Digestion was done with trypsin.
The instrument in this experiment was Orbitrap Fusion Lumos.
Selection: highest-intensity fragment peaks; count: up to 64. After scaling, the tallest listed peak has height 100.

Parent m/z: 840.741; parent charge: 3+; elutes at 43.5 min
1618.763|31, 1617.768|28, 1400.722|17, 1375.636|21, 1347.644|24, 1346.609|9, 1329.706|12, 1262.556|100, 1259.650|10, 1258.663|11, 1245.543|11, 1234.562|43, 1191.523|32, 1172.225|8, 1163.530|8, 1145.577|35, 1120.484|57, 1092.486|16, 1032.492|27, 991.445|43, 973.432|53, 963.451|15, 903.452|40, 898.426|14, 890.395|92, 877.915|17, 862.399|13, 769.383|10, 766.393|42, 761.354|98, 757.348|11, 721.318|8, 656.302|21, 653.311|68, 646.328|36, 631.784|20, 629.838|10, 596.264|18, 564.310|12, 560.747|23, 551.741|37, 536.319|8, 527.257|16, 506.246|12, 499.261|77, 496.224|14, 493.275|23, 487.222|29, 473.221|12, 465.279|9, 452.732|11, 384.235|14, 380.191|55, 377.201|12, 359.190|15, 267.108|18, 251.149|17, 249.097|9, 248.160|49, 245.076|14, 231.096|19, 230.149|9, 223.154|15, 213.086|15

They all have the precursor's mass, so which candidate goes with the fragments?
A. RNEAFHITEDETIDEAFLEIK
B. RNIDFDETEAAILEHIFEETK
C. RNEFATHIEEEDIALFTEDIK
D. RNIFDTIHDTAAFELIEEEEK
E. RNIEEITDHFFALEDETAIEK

Candidate B, RNIDFDETEAAILEHIFEETK.

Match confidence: 0.99
Ion assignments:
- internal ET-H2O, 213.086
- internal HI-CO, 223.154
- y2-H2O, 230.149
- internal ET, 231.096
- internal DE, 245.076
- y2, 248.160
- internal EH-H2O, 249.097
- internal HI, 251.149
- internal EH, 267.108
- y3-H2O, 359.190
- y3, 377.201
- internal LEH, 380.191
- b3, 384.235
- b8-H2O^2, 487.222
- internal ILEH, 493.275
- b8^2, 496.224
- b4, 499.261
- y4, 506.246
- internal EHIF, 527.257
- b9-H2O^2, 551.741
- b9^2, 560.747
- b10^2, 596.264
- y10^2, 629.838
- b11^2, 631.784
- b5, 646.328
- y5, 653.311
- b6, 761.354
- y6, 766.393
- a7, 862.399
- b15^2, 877.915
- b7, 890.395
- y7, 903.452
- a8, 963.451
- b8-H2O, 973.432
- b8, 991.445
- y8, 1032.492
- a9, 1092.486
- b9, 1120.484
- y9, 1145.577
- a10, 1163.530
- b10, 1191.523
- a11, 1234.562
- b11-NH3, 1245.543
- y10, 1258.663
- b11, 1262.556
- y11, 1329.706
- a12, 1347.644
- b12, 1375.636
- b14, 1617.768
- b14 iso1, 1618.763